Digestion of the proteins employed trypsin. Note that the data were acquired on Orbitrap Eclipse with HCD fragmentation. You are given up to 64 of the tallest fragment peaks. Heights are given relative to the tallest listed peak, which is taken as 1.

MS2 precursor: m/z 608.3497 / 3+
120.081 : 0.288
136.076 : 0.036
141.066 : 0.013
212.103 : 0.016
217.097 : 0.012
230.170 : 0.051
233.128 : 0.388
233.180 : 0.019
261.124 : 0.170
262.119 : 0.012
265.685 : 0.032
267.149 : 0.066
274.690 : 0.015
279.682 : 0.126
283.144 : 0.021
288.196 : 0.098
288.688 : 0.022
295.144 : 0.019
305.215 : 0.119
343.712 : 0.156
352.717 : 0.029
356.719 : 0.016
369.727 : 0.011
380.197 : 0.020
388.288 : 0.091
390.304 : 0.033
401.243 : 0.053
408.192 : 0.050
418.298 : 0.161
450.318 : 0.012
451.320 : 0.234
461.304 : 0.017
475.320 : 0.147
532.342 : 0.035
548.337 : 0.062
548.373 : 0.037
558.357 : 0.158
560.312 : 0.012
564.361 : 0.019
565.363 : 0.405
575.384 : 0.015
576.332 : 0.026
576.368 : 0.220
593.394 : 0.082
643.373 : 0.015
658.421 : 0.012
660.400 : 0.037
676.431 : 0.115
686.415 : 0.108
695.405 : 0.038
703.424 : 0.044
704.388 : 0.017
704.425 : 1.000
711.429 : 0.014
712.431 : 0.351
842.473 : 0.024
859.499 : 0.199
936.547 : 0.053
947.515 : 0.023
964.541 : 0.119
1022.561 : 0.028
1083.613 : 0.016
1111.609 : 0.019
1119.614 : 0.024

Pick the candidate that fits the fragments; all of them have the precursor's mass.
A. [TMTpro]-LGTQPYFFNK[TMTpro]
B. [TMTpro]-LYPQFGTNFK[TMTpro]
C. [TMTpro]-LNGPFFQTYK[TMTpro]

A
The b and y ions that match come to 14 for A, 5 for B and 4 for C.

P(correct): 99%
Fragment matches: imm F (120.081); imm Y (136.076); PY-CO internal (233.128); PY internal (261.124); FN internal (262.119); FF-CO internal (267.149); FF internal (295.144); whole tag (305.215); y3++ (356.719); a1+ (390.304); PYF internal (408.192); b1+ (418.298); y1+ (451.320); b2+ (475.320); y2-NH3+ (548.337); a3+ (548.373); b3-H2O+ (558.357); y6++ (560.312); y2+ (565.363); b3+ (576.368); a4+ (676.431); b4-H2O+ (686.415); y3-NH3+ (695.405); b4+ (704.425); y3+ (712.431); y4-NH3+ (842.473); y4+ (859.499); a6+ (936.547); b6-NH3+ (947.515); b6+ (964.541); y5+ (1022.561); a7+ (1083.613); b7+ (1111.609); y6+ (1119.614)